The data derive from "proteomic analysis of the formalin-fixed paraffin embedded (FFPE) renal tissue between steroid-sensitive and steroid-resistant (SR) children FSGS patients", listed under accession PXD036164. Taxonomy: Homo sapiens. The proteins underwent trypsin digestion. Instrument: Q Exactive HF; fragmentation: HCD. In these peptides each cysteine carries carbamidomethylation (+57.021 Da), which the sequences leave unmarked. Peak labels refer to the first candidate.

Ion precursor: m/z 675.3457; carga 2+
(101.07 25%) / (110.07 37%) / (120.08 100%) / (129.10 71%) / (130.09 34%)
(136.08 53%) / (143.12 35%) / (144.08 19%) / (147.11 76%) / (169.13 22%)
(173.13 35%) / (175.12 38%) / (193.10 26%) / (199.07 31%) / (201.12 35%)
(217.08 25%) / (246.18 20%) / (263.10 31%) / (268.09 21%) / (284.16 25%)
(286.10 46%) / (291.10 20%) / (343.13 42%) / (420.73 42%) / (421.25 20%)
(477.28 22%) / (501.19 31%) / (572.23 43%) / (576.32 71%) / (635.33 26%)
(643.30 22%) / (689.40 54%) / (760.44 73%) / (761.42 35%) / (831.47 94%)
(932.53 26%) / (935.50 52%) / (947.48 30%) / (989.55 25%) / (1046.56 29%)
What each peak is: 147.11 y1 +K | 246.18 y2 +V | 576.32 y5 +GCL | 689.40 y6 +L | 760.44 y7 +A | 831.47 y8 +A | 932.53 y9 +T | 989.55 y10 +G | 1046.56 y11 +G | 217.08 b2 +(+27.99)-ST | 129.10 y1-H2O | 130.09 y1-NH3 | 199.07 b2-H2O | 286.10 b3-H2O | 343.13 b4-H2O | 501.19 b6-H2O | 572.23 b7-H2O
Call: (+27.99)-STSGGTAALGCLVK
Match confidence: probable
Modified residues: formylation on the N-terminus
Chemical formula: C55H96N16O21S
Calculated mass: 1348.6657 Da
Matched intensity: 51%
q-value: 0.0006
Measured neutral mass: 1348.677 Da